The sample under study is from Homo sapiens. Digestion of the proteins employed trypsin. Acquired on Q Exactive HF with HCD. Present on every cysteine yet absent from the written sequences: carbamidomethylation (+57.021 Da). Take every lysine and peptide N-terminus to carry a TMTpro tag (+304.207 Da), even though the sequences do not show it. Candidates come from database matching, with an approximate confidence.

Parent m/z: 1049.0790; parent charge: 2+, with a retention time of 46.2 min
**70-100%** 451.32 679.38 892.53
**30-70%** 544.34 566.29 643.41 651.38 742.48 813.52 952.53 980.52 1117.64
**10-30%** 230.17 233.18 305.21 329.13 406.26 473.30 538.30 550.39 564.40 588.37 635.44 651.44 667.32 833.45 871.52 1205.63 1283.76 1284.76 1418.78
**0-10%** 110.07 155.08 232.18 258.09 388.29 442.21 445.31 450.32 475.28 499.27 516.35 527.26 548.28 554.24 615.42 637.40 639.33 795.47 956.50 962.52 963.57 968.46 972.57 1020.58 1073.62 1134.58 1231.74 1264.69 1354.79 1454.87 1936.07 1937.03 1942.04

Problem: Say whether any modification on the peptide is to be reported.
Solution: No reportable modification.

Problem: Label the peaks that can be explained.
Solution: 155.08 -> internal-PG, 258.09 -> internal-PC, 305.21 -> cleaved tag, 329.13 -> internal-APC, 406.26 -> b_1, 442.21 -> internal-PCAI, 451.32 -> y_1, 527.26 -> internal-PGFPGA, 538.30 -> a_2, 548.28 -> b_2-H2O, 554.24 -> internal-PGAPCA, 564.40 -> y_2, 566.29 -> b_2, 635.44 -> y_3, 651.38 -> a_3, 679.38 -> b_3, 795.47 -> y_4, 833.45 -> b_5, 892.53 -> y_5, 952.53 -> a_6, 962.52 -> b_6-H2O, 963.57 -> y_6, 980.52 -> b_6, 1020.58 -> y_7, 1117.64 -> y_8, 1134.58 -> b_8, 1205.63 -> b_9, 1418.78 -> y_11

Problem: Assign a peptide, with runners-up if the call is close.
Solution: TCLPGFPGAPCAIK
Confidence: 99%
Alternative assignments: nothing close